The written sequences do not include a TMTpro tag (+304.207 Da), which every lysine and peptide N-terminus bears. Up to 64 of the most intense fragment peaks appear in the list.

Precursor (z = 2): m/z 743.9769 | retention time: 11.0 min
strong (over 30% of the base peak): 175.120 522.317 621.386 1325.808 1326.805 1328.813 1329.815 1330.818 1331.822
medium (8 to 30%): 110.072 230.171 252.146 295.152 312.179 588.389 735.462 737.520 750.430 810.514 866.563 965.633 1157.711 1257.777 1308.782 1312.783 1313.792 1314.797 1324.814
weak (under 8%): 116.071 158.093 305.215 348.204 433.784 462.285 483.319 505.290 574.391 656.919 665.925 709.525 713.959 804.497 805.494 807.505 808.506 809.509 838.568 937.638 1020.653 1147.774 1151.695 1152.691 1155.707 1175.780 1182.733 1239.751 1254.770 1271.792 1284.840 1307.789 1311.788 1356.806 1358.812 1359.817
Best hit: KEVPIHR
Certainty: almost certain
Lower-ranked matches: none
PTMs: only the fixed ones
Precursor mass error: +7.8 ppm
Explained intensity: 31%
Source protein: Staphylococcal nuclease domain-containing protein 1 (Snd1, Q78PY7)
Position in protein: 497-503
Species: Mus musculus
Residues the ladder does not order: P4-I5
Fragment annotation: [(110.072, "H immonium"), (158.093, "y1-NH3+"), (175.120, "y1+"), (295.152, "y2-NH3+"), (305.215, "cleaved tag"), (312.179, "y2+"), (348.204, "int(PIH)"), (505.290, "y4-NH3+"), (522.317, "y4+"), (588.389, "b5++"), (621.386, "y5+"), (656.919, "b6++"), (709.525, "a1+"), (735.462, "parent-NH3++"), (737.520, "b1+"), (750.430, "y6+"), (838.568, "a2+"), (866.563, "b2+"), (937.638, "a3+"), (965.633, "b3+"), (1147.774, "a5+"), (1175.780, "b5+")]

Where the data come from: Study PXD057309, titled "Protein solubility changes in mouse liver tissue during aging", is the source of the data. Sample species: Mus musculus. The sample: run type: fraction series; material: liver; fraction: 48. Enzymatic digestion was performed using trypsin. MS/MS on Orbitrap Exploris 480, fragmentation by HCD.